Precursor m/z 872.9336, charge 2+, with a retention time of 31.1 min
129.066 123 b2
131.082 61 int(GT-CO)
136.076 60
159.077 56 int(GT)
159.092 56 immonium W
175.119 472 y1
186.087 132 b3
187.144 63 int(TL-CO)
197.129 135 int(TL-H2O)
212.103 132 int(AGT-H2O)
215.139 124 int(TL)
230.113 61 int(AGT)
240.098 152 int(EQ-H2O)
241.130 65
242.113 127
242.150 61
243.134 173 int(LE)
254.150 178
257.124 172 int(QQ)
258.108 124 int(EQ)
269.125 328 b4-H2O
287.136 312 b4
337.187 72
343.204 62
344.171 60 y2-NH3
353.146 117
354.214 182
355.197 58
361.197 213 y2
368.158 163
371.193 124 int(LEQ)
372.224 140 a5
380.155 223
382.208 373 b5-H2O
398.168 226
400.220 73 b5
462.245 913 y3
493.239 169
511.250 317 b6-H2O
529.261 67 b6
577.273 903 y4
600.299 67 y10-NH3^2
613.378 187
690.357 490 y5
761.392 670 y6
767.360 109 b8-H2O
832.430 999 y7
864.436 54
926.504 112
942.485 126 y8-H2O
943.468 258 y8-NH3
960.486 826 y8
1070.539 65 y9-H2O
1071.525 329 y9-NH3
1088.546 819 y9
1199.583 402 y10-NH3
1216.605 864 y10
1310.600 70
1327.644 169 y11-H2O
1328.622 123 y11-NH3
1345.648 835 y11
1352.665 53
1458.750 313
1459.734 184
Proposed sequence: GAGTLEQQQAAIDTWR, 99%
PTMs: none
Theoretical neutral mass: 1743.8540 Da
Explained intensity: 83%
Cleavages seen: 14 of 15
Order not shown by the fragments: G1-A2

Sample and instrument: The proteins had been digested by trypsin. MS used: Q Exactive.